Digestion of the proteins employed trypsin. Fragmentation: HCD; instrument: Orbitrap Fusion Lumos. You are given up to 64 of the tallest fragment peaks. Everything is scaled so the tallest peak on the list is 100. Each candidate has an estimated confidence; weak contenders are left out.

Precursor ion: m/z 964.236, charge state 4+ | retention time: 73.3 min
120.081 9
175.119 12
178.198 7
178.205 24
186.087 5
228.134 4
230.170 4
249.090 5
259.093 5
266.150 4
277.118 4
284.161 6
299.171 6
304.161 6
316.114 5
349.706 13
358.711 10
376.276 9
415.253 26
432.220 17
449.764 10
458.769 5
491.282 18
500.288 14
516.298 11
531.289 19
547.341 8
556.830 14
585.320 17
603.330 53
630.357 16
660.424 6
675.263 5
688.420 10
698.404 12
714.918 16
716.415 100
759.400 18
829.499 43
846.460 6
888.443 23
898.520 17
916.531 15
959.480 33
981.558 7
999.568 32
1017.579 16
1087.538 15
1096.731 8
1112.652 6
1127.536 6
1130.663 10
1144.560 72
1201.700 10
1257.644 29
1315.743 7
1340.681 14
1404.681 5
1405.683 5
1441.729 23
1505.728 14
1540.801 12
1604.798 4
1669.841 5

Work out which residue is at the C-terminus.
Residue: arginine (R).

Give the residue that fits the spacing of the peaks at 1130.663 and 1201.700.
Taking the difference yields 71.037, in agreement with alanine (A), residue mass 71.037.

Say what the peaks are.
mz,ion
175.119,y1 +R
304.161,y2 +E
432.220,y3 +Q
531.289,y4 +V
266.150,y4++
630.357,y5 +V
759.400,y6 +E
888.443,y7 +E
959.480,y8 +A
1087.538,y9 +Q
1144.560,y10 +G
1257.644,y11 +L
1404.681,y12 +M(+15.99)
1505.728,y13 +T
1604.798,y14 +V
516.298,b4
603.330,b5 +S
716.415,b6 +I
829.499,b7 +L
916.531,b8 +S
1017.579,b9 +T
1130.663,b10 +L
1201.700,b11 +A
1315.743,b12 +N
1127.536,y10-NH3
1340.681,y12-CH4SO
1441.729,y13-CH4SO
1540.801,y14-CH4SO
1669.841,y15-CH4SO
585.320,b5-H2O
698.404,b6-H2O
898.520,b8-H2O
999.568,b9-H2O
1112.652,b10-H2O
688.420,a6
186.087,int AN
228.134,int NL
249.090,int TM(+15.99)
259.093,int EE
277.118,int FE
299.171,int LAN
316.114,int EGE
415.253,int ILST
120.081,immonium F
230.170,cleaved tag
1405.683,y12 isotope

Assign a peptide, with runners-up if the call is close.
(+229.16)-ASGASILSTLANLEGEETFEVTM(+15.99)LGQAEEVVQER
Estimated probability: 0.99
Other candidates: n/a

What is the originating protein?
T-complex protein 1 subunit alpha (Tcp1, P11983), residues 322 to 355.

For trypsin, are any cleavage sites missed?
Zero.

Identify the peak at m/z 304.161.
The ion at m/z 304.161 is y2, corresponding to the last 2 residues (ER), charge 1+.